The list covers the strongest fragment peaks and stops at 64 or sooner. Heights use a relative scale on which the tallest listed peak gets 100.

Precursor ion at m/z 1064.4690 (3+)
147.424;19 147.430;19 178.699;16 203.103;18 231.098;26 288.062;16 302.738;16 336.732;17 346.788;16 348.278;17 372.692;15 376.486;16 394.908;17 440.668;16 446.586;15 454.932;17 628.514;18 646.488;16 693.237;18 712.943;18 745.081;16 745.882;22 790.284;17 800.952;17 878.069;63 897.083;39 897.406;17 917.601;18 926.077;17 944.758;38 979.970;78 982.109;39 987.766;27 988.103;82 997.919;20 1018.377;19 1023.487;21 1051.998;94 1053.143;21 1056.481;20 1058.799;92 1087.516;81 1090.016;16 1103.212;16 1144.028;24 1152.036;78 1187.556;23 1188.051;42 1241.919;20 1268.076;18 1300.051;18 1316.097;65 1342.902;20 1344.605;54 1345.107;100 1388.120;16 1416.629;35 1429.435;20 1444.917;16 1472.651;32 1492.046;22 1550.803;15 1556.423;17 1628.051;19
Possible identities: {"TEEGSGPC[+57.0215]AEAGSPDQEGFFNLLSHVQGDR": "probable"}
Calculated mass: 3190.3898 Da; Precursor error: -1.4 ppm; Bonds covered: 11 of 29; Measured neutral mass: 3190.385 Da
Fragment ions: {"1345.11": "y25^2+ isotope", "1052.00": "y19^2+", "1058.80": "precursor-17^3+", "988.10": "y28^3+ isotope", "1087.52": "y20^2+", "979.97": "y17^2+", "1152.04": "y21^2+", "1316.10": "y24^2+", "1344.61": "y25^2+", "1188.05": "y22^2+ isotope", "944.76": "y27^3+", "1416.63": "y27^2+", "1472.65": "y28-17^2+", "987.77": "y28^3+", "231.10": "b2", "1187.56": "y22^2+", "1023.49": "y18^2+", "1018.38": "b10", "203.10": "a2", "1388.12": "y26^2+"}

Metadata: Sample conditions: run type: standard. Fragmentation type: HCD. Origin: chemical peptide synthesis.